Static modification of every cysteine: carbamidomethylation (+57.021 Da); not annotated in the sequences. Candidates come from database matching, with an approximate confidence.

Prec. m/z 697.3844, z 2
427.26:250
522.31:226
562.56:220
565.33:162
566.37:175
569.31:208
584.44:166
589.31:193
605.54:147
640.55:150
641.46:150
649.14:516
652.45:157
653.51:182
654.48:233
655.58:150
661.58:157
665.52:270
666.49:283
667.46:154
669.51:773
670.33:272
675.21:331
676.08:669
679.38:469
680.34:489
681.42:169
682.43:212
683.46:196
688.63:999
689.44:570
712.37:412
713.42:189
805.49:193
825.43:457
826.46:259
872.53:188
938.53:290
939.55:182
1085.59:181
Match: PPNFLLFNLYR
Probability correct: 0.99
Mods: none
Mass error: -0.8 ppm
Bond coverage: 6 of 10
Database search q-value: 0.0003
Neutral mass: 1392.754 Da
Termini: one end was not made by the enzyme
Order not shown by the fragments: P2-N3, N8-R11
Annotation:
- y4, 565.33
- b5, 569.31
- y10++, 649.14
- b6, 682.43
- prec-H2O++, 688.63
- y5, 712.37
- y5 M+1, 713.42
- y6, 825.43
- y6 M+1, 826.46
- y7, 938.53
- y7 M+1, 939.55
- y8, 1085.59

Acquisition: Experimental condition: run type: standard; material: synthetic tryptic peptide pool. Recorded with CID fragmentation (instrument: Orbitrap Fusion ETD). MS2 resolution: low (0.5 m/z tolerance). Sample: chemically synthesised peptides.